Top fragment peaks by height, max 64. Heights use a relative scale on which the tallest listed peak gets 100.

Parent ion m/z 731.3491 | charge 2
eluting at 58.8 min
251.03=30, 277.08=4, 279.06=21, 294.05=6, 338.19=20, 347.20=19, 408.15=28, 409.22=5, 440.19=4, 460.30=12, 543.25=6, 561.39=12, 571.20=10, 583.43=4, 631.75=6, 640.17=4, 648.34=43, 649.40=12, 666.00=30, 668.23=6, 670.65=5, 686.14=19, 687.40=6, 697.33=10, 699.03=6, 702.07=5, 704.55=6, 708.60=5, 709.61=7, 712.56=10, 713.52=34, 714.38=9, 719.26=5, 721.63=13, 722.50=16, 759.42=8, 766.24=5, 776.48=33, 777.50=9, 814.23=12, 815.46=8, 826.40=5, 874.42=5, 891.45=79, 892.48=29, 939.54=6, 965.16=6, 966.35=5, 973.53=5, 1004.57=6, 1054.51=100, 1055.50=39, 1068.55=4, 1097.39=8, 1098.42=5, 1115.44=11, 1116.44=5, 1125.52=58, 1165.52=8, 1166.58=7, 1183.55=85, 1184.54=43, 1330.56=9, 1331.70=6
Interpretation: MFEYDQSTLSLK
Confidence in the match: 99%
PTMs: none
Calculated mass: 1460.6857 Da
Precursor error: -1.4 ppm
Backbone bonds with an ion: 9 of 11
Observed mass: 1460.684 Da
Stretches of unproven order: S10-K12
Assignments: 347.20 [y3]; 460.30 [y4]; 561.39 [y5]; 648.34 [y6]; 776.48 [y7]; 891.45 [y8]; 1054.51 [y9]; 1183.55 [y10]; 1330.56 [y11]; 666.00 [y11++]; 279.06 [b2]; 408.15 [b3]; 571.20 [b4]; 686.14 [b5]; 814.23 [b6]; 1115.44 [b9]; 759.42 [y7-NH3]; 874.42 [y8-NH3]; 1165.52 [y10-H2O]; 668.23 [b5-H2O]; 1097.39 [b9-H2O]; 251.03 [a2]; 722.50 [p-H2O++]; 409.22 [b3 isotope]; 649.40 [y6 isotope]; 777.50 [y7 isotope]; 892.48 [y8 isotope]; 1055.50 [y9 isotope]; 1116.44 [b9 isotope]; 1184.54 [y10 isotope]; 1331.70 [y11 isotope]

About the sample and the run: Digestion was done with trypsin. Data were collected with CID fragmentation on LTQ Orbitrap Velos. Low-resolution MS/MS; allow 0.5 m/z on fragment masses.